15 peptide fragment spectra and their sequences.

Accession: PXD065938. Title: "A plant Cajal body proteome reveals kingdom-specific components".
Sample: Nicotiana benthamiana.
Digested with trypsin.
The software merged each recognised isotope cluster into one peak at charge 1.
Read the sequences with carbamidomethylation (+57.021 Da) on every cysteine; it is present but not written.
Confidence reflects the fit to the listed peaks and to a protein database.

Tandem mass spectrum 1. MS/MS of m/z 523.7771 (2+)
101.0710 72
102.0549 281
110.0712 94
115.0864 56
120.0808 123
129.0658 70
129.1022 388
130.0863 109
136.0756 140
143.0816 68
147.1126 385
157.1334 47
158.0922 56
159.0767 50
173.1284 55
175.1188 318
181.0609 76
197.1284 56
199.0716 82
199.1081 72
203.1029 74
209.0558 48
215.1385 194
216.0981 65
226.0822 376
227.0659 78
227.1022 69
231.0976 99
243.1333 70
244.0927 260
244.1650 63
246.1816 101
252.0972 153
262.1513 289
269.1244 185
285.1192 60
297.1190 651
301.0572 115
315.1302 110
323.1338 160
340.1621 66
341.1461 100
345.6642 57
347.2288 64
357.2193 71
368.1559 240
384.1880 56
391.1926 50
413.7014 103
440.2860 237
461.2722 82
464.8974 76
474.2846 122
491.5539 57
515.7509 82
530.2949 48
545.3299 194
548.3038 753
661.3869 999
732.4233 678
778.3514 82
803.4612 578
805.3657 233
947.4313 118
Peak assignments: 147.1126 y1 +K, 246.1816 y2 +V, 347.2288 y3 +T, 461.2722 y4 +N, 548.3038 y5 +S, 661.3869 y6 +L, 732.4233 y7 +A, 803.4612 y8 +A, 244.0927 b2 +EN, 315.1302 b3 +A, 129.1022 y1-H2O, 130.0863 y1-NH3, 530.2949 y5-H2O, 226.0822 b2-H2O, 227.0659 b2-NH3, 297.1190 b3-H2O, 368.1559 b4-H2O, 102.0549 a1, 216.0981 a2, 115.0864 internal-AA-CO, 143.0816 internal-AA
Hits:
- ENAALSNTVK 0.99
Measured neutral mass: 1045.540 Da

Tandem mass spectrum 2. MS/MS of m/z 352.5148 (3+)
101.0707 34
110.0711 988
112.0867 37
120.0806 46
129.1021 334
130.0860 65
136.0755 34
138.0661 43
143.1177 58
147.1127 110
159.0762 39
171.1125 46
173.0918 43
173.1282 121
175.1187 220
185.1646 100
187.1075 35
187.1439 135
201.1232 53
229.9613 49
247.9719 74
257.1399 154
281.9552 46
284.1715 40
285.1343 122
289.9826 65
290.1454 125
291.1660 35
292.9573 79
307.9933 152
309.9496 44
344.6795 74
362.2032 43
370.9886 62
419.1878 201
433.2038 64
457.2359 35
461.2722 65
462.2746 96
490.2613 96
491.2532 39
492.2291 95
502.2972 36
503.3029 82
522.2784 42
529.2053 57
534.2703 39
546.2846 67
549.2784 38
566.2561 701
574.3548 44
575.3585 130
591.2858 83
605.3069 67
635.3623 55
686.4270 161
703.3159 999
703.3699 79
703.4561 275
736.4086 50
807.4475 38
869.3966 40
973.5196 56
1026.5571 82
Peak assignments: 147.1127 y1 +K, 284.1715 y2 +H, 522.2784 y4 +TH, 635.3623 y5 +L, 736.4086 y6 +T, 807.4475 y7 +A, 129.1021 y1-H2O, 130.0860 y1-NH3, 110.0711 Imm-H
Hits:
- TM[+15.9949]ATLTHHK 0.99
Measured neutral mass: 1054.523 Da

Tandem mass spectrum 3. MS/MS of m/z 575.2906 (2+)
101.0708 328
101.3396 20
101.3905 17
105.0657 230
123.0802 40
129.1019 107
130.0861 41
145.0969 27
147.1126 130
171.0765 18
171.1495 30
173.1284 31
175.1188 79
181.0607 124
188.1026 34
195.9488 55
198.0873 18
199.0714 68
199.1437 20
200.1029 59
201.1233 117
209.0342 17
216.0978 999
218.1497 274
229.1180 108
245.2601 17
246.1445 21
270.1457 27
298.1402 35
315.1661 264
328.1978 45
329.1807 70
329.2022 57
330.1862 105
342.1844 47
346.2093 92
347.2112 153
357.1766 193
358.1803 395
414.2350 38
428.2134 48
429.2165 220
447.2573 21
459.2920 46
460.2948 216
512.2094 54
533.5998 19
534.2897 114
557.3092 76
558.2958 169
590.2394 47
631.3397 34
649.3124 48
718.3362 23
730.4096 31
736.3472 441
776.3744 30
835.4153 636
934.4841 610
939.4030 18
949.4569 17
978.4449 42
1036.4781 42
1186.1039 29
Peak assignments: 147.1126 y1 +K, 447.2573 y4 +SNV, 534.2897 y5 +S, 649.3124 y6 +D, 736.3472 y7 +S, 835.4153 y8 +V, 934.4841 y9 +V, 216.0978 b2 +SQ, 315.1661 b3 +V, 414.2350 b4 +V, 129.1019 y1-H2O, 130.0861 y1-NH3, 718.3362 y7-H2O, 198.0873 b2-H2O, 199.0714 b2-NH3, 298.1402 b3-NH3, 188.1026 a2, 171.1495 internal-VV-CO, 199.1437 internal-VV, 101.0708 Imm-Q
Hits:
- SQVVSDSSNVK 0.99
Measured neutral mass: 1148.567 Da

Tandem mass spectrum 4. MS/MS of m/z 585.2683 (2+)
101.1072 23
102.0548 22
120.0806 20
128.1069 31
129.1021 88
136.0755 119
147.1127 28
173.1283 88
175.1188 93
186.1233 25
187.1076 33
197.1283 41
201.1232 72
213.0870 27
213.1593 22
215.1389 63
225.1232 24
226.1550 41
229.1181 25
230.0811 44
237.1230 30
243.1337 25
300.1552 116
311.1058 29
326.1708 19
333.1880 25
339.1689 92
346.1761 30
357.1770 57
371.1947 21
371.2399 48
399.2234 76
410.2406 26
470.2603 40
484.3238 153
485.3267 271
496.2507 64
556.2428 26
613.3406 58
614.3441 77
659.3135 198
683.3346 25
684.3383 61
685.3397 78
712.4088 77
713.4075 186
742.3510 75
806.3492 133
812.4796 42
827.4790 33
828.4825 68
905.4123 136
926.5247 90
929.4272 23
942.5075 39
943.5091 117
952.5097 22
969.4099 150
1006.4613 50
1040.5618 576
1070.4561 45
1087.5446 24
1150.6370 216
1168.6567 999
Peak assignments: 175.1188 y1 +R, 333.1880 y3 +TG, 496.2507 y4 +Y, 659.3135 y5 +Y, 806.3492 y6 +M[+15.9949], 969.4099 y7 +Y, 1070.4561 y8 +T, 201.1232 b2 +VT, 742.3510 y6-CH4SO, 905.4123 y7-CH4SO, 1006.4613 y8-CH4SO, 346.1761 b3-H2O, 173.1283 a2, 136.0755 Imm-Y
Hits:
- VTYM[+15.9949]YYTGR 0.99
Measured neutral mass: 1168.522 Da

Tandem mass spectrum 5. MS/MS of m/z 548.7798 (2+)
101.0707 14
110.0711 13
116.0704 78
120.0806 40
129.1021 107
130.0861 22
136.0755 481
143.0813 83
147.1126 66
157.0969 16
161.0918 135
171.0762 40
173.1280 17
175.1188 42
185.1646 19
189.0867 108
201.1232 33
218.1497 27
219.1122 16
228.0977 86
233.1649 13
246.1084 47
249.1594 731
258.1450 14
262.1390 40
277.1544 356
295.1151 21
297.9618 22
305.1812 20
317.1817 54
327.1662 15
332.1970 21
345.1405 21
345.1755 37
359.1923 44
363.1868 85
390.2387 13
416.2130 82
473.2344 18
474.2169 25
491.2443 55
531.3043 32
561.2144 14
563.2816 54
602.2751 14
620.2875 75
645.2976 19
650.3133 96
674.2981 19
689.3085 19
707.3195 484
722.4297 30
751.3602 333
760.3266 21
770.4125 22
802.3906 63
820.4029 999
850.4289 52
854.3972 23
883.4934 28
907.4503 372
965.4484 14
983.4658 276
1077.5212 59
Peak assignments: 147.1126 y1 +K, 262.1390 y2 +D, 363.1868 y3 +T, 491.2443 y4 +Q, 620.2875 y5 +E, 707.3195 y6 +S, 820.4029 y7 +L, 983.4658 y8 +Y, 277.1544 b2 +LY, 390.2387 b3 +L, 129.1021 y1-H2O, 130.0861 y1-NH3, 345.1755 y3-H2O, 473.2344 y4-H2O, 474.2169 y4-NH3, 602.2751 y5-H2O, 689.3085 y6-H2O, 802.3906 y7-H2O, 965.4484 y8-H2O, 249.1594 a2, 173.1280 internal-LS-CO, 201.1232 internal-LS, 345.1405 internal-SEQ, 101.0707 Imm-Q, 136.0755 Imm-Y
Hits:
- LYLSEQTDK 0.99
Measured neutral mass: 1095.545 Da

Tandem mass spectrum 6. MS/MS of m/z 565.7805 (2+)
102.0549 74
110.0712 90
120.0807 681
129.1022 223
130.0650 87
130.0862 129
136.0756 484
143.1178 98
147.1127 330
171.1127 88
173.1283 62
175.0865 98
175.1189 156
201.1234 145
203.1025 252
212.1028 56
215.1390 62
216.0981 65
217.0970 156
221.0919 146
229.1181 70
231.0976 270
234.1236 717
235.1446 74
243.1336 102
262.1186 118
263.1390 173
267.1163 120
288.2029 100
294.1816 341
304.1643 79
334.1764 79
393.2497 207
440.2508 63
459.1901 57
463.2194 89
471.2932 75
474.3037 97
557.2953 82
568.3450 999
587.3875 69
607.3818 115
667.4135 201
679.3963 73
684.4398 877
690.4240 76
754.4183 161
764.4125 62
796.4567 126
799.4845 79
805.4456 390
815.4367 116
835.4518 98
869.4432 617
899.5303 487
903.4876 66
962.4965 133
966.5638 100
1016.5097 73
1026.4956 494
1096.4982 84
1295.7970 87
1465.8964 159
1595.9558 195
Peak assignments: 147.1127 y1 +K, 294.1816 y2 +F, 393.2497 y3 +V, 607.3818 y5 +TI, 754.4183 y6 +M[+15.9949], 869.4432 y7 +D, 1016.5097 y8 +F, 262.1186 b2 +NF, 129.1022 y1-H2O, 130.0862 y1-NH3, 805.4456 y7-CH4SO, 234.1236 a2, 120.0807 Imm-F
Hits:
- NFDM[+15.9949]TIVFK 0.99
Measured neutral mass: 1129.546 Da

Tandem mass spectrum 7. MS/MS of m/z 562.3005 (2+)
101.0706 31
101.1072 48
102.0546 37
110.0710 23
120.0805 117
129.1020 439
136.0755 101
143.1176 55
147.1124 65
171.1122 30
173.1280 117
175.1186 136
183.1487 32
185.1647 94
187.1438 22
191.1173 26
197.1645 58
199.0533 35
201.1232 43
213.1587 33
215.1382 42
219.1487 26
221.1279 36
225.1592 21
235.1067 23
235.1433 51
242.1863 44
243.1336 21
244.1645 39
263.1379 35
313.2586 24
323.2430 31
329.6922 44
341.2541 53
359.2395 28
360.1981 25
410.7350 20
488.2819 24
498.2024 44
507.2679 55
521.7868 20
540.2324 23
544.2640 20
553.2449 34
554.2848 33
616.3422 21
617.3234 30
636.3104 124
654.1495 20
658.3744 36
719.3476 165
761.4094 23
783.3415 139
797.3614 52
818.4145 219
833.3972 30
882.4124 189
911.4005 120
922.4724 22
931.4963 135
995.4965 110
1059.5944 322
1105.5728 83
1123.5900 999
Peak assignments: 175.1186 y1 +R, 360.1981 y3 +AN, 507.2679 y4 +F, 636.3104 y5 +E, 783.3415 y6 +M[+15.9949], 882.4124 y7 +V, 995.4965 y8 +L, 242.1863 b2 +KL, 341.2541 b3 +V, 719.3476 y6-CH4SO, 931.4963 y8-CH4SO, 225.1592 b2-NH3, 323.2430 b3-H2O, 818.4145 b7-NH3, 101.1072 a1, 313.2586 a3, 1123.5900 p, 102.0546 Imm-E, 120.0805 Imm-F
Hits:
- KLVM[+15.9949]EFANR 0.99
Measured neutral mass: 1122.586 Da

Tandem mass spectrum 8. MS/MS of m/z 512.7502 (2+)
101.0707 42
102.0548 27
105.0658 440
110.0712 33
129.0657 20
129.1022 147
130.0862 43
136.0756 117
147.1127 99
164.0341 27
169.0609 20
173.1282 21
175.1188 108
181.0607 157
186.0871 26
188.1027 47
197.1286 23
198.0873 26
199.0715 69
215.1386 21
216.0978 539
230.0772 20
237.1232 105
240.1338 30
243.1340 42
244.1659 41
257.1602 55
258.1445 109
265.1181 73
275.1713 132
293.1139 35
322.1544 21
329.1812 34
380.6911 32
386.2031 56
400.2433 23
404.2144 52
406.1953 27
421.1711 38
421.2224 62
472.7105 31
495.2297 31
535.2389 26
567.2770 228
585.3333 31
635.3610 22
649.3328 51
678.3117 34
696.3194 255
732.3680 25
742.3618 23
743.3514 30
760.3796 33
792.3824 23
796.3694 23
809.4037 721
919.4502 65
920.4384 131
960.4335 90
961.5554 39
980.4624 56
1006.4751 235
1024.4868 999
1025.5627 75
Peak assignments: 147.1127 y1 +K, 275.1713 y2 +Q, 404.2144 y3 +E, 567.2770 y4 +Y, 696.3194 y5 +E, 809.4037 y6 +L, 216.0978 b2 +SQ, 329.1812 b3 +L, 129.1022 y1-H2O, 130.0862 y1-NH3, 257.1602 y2-H2O, 258.1445 y2-NH3, 386.2031 y3-H2O, 678.3117 y5-H2O, 792.3824 y6-NH3, 919.4502 y7-H2O, 920.4384 y7-NH3, 198.0873 b2-H2O, 199.0715 b2-NH3, 188.1027 a2, 215.1386 internal-LE-CO, 243.1340 internal-LE, 265.1181 internal-EY-CO, 293.1139 internal-EY, 406.1953 internal-LEY, 421.1711 internal-YEQ, 535.2389 internal-LEYE, 101.0707 Imm-Q, 102.0548 Imm-E, 136.0756 Imm-Y
Hits:
- SQLEYEQK 0.99
Measured neutral mass: 1023.486 Da

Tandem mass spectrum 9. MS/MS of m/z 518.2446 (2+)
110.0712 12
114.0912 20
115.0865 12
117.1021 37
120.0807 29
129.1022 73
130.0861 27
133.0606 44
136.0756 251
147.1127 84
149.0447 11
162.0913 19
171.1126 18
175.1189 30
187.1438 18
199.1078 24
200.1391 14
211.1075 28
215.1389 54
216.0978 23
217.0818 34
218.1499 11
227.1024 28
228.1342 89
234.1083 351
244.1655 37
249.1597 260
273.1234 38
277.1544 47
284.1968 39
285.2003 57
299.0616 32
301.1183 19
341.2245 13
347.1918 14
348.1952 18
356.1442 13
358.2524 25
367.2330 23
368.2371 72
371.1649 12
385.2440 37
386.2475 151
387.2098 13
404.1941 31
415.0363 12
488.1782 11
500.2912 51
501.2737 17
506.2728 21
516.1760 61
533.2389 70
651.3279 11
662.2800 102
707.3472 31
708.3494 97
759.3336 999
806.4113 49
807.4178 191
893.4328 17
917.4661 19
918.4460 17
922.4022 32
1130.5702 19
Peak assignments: 147.1127 y1 +K, 244.1655 y2 +P, 404.1941 y3 +C, 533.2389 y4 +E, 662.2800 y5 +E, 759.3336 y6 +P, 922.4022 y7 +Y, 277.1544 b2 +LY, 129.1022 y1-H2O, 130.0861 y1-NH3, 371.1649 y6-H2O++, 249.1597 a2, 199.1078 internal-PE-CO, 227.1024 internal-PE, 356.1442 internal-PEE, 516.1760 internal-PEEC, 136.0756 Imm-Y
Hits:
- LYPEECPK 0.99
Measured neutral mass: 1034.475 Da

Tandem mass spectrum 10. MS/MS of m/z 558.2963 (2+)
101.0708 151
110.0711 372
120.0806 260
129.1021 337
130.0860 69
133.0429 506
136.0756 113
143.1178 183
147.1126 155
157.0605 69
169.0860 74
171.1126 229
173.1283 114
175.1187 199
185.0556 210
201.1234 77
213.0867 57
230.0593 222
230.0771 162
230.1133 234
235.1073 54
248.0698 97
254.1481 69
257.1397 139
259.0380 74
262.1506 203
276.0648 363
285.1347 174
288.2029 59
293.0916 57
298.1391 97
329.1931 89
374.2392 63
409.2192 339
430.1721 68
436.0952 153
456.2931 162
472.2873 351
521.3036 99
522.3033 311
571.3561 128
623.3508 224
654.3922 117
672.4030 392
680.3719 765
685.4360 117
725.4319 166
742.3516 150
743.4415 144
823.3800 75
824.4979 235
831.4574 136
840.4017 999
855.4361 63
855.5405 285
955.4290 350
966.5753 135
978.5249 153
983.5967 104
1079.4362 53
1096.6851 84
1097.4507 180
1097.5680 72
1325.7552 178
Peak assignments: 147.1126 y1 +K, 374.2392 y3 +LN, 831.4574 y7, 978.5249 y8 +F, 285.1347 b2 +HF, 742.3516 b6, 855.4361 b7 +L, 129.1021 y1-H2O, 130.0860 y1-NH3, 257.1397 a2, 110.0711 Imm-H, 120.0806 Imm-F
Hits:
- HFNTLELNK 0.90
Measured neutral mass: 1114.578 Da

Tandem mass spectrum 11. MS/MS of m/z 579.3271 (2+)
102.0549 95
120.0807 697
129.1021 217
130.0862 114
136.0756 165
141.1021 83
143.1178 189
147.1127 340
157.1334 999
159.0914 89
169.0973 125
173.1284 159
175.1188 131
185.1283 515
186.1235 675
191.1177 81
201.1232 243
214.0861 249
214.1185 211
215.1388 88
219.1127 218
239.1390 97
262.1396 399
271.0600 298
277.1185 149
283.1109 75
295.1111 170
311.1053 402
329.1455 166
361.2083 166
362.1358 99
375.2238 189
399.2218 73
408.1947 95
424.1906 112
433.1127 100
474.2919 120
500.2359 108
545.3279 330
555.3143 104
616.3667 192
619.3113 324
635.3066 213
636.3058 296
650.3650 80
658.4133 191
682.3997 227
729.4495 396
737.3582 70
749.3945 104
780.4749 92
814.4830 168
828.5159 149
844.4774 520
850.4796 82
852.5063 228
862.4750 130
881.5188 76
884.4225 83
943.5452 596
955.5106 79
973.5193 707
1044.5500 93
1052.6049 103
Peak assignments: 147.1127 y1 +K, 262.1396 y2 +D, 375.2238 y3 +L, 474.2919 y4 +V, 545.3279 y5 +A, 658.4133 y6 +I, 729.4495 y7 +A, 844.4774 y8 +D, 973.5193 y9 +E, 185.1283 b2 +AL, 500.2359 b5 +EDA, 129.1021 y1-H2O, 130.0862 y1-NH3, 955.5106 y9-H2O, 157.1334 a2, 399.2218 internal-AVLD, 102.0549 Imm-E
Hits:
- ALEDAIAVLDK 0.99
Measured neutral mass: 1156.640 Da

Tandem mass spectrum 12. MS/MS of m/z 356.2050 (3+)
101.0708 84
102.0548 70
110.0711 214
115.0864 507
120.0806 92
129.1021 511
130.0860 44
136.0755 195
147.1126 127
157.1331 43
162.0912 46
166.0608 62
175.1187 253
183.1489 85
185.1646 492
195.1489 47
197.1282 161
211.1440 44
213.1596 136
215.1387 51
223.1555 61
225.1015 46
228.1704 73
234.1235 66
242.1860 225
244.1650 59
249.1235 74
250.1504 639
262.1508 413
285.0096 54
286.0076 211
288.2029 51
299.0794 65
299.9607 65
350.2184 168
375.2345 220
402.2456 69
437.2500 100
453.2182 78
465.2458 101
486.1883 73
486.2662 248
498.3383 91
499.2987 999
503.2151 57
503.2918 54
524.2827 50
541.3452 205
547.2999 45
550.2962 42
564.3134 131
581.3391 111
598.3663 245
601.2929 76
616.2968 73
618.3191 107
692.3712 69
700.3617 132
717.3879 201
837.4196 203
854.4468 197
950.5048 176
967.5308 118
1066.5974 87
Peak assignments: 175.1187 y1 +R, 262.1508 y2 +S, 375.2345 y3 +L, 503.2918 y4 +Q, 618.3191 y5 +D, 717.3879 y6 +V, 854.4468 y7 +H, 967.5308 y8 +L, 213.1596 b2 +VL, 350.2184 b3 +H, 564.3134 b5 +VD, 692.3712 b6 +Q, 486.2662 y4-NH3, 601.2929 y5-NH3, 700.3617 y6-NH3, 837.4196 y7-NH3, 950.5048 y8-NH3, 195.1489 b2-H2O, 185.1646 a2, 1066.5974 p, 465.2458 internal-LHVD, 101.0708 Imm-Q, 110.0711 Imm-H
Hits:
- VLHVDQLSR 0.99
Measured neutral mass: 1065.593 Da

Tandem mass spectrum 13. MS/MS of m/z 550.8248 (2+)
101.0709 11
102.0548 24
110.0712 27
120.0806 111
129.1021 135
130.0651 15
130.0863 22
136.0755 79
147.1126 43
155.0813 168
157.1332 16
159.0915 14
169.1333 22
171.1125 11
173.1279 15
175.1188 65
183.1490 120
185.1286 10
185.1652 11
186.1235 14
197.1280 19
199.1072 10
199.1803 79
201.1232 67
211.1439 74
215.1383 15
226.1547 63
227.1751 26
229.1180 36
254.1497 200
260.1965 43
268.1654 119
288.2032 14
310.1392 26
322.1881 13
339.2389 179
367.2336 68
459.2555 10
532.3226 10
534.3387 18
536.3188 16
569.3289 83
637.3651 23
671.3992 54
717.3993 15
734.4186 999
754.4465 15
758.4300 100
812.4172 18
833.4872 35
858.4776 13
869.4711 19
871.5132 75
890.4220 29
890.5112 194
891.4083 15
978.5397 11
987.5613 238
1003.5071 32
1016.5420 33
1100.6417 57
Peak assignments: 175.1188 y1 +R, 288.2032 y2 +I, 536.3188 y4 +FT, 637.3651 y5 +T, 734.4186 y6 +P, 833.4872 y7 +V, 890.5112 y8 +G, 987.5613 y9 +P, 211.1439 b2 +LP, 268.1654 b3 +G, 367.2336 b4 +V, 717.3993 y6-NH3, 183.1490 a2, 339.2389 a4, 1100.6417 p, 155.0813 internal-PG, 169.1333 internal-VP-CO, 171.1125 internal-PT-CO, 197.1280 internal-VP, 199.1072 internal-PT, 215.1383 internal-TI, 254.1497 internal-PGV, 120.0806 Imm-F
Hits:
- LPGVPTFTIR 0.99
Measured neutral mass: 1099.635 Da

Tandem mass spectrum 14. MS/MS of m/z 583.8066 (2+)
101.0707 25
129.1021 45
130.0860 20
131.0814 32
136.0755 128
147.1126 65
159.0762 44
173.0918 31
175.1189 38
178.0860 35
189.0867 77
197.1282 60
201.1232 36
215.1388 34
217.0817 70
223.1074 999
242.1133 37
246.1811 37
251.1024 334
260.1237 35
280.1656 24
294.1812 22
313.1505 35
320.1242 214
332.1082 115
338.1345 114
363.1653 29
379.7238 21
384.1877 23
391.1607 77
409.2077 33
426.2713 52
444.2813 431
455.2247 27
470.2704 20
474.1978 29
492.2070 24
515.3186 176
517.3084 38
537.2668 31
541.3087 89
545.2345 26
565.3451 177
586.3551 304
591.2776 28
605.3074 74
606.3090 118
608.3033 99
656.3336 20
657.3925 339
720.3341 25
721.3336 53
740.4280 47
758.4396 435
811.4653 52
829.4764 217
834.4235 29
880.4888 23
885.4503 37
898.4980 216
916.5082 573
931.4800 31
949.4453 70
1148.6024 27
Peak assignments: 147.1126 y1 +K, 246.1811 y2 +V, 444.2813 y4 +PT, 515.3186 y5 +A, 586.3551 y6 +A, 657.3925 y7 +A, 758.4396 y8 +T, 379.7238 y8++, 829.4764 y9 +A, 916.5082 y10 +S, 251.1024 b2 +SY, 338.1345 b3 +S, 129.1021 y1-H2O, 130.0860 y1-NH3, 426.2713 y4-H2O, 740.4280 y8-H2O, 811.4653 y9-H2O, 898.4980 y10-H2O, 320.1242 b3-H2O, 391.1607 b4-H2O, 492.2070 b5-H2O, 223.1074 a2, 131.0814 internal-SA-CO, 159.0762 internal-SA, 173.0918 internal-AT, 201.1232 internal-TV, 242.1133 internal-SAT-H2O, 260.1237 internal-SAT, 136.0755 Imm-Y
Hits:
- SYSATAAAPTVK 0.99
Measured neutral mass: 1165.599 Da

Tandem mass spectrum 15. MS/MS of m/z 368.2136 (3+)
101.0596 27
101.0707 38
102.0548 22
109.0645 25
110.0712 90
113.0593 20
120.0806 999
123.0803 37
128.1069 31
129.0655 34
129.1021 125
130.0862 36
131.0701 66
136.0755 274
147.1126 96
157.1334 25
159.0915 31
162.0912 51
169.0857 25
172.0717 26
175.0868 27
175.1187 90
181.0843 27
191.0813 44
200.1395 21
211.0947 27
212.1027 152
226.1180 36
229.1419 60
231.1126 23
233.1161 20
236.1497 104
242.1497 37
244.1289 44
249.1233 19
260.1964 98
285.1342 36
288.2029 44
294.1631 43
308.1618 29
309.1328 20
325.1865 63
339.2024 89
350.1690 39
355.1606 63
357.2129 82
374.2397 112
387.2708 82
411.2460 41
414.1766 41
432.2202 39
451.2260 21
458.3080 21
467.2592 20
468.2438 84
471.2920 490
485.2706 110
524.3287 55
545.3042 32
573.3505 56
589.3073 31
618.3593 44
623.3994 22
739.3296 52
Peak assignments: 147.1126 y1 +K, 260.1964 y2 +L, 374.2397 y3 +N, 471.2920 y4 +P, 236.1497 y4++, 618.3593 y5 +F, 244.1289 b2 +DK, 357.2129 b3 +L, 485.2706 b4 +Q, 129.1021 y1-H2O, 130.0862 y1-NH3, 226.1180 b2-H2O, 339.2024 b3-H2O, 467.2592 b4-H2O, 468.2438 b4-NH3, 308.1618 b5-NH3++, 212.1027 internal-PN, 242.1497 internal-LQ, 325.1865 internal-PNL, 101.0707 Imm-Q, 120.0806 Imm-F
Hits:
- DKLQFPNLK 0.99
Measured neutral mass: 1101.619 Da